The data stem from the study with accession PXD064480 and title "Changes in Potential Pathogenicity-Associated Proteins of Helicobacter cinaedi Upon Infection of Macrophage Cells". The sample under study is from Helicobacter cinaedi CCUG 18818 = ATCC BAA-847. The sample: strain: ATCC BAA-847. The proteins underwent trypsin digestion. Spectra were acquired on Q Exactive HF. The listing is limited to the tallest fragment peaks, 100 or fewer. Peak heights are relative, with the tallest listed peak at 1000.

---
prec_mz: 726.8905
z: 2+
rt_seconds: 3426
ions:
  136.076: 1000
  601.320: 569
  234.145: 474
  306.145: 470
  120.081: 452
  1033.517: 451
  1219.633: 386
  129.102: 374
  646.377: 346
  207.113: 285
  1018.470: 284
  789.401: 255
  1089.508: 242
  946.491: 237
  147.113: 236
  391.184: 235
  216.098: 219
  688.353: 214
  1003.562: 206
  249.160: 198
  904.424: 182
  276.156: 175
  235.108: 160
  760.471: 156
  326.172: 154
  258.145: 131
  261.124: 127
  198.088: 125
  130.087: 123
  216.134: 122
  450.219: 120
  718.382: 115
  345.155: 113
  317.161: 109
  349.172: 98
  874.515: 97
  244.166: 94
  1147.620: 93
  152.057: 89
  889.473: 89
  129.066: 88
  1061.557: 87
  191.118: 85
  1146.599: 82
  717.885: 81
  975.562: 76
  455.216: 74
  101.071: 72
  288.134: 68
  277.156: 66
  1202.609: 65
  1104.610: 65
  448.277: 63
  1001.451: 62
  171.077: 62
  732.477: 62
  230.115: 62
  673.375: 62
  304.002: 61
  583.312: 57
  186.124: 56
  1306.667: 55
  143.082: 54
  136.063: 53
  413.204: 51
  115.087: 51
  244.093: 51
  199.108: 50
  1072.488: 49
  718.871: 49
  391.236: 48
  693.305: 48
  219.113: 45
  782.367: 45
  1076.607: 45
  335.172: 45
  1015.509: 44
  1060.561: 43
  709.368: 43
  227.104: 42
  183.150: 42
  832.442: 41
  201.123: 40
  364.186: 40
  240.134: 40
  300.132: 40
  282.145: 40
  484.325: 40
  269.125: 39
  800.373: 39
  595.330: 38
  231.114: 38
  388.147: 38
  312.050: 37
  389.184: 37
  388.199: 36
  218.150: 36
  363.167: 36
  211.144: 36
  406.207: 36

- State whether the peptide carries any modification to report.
  No.

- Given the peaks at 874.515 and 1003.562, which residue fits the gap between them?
  Between the peaks lies a gap of 129.047, matching glutamate (E), for which the residue mass is 129.043.

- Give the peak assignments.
  147.113 [y1 +K], 234.145 [y2 +S], 349.172 [y3 +D], 450.219 [y4 +T], 693.305 [y6 +NE], 484.325 [b4], 760.471 [b6 +YL], 874.515 [b7 +N], 1003.562 [b8 +E], 1104.610 [b9 +T], 1219.633 [b10 +D], 1306.667 [b11 +S], 129.102 [y1-H2O], 130.087 [y1-NH3], 216.134 [y2-H2O], 1202.609 [b10-NH3], 601.320 [b10-H2O(2+)], 732.477 [a6], 975.562 [a8], 1076.607 [a9], 717.885 [precursor-H2O(2+)], 718.382 [precursor-NH3(2+)], 136.076 [Imm-Y]

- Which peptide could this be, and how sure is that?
  RLITYLNETDSK
Reliability: 99%

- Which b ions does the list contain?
  b4, b6, b7, b8, b9, b10 and b11.

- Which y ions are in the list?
  y1, y2, y3, y4 and y6.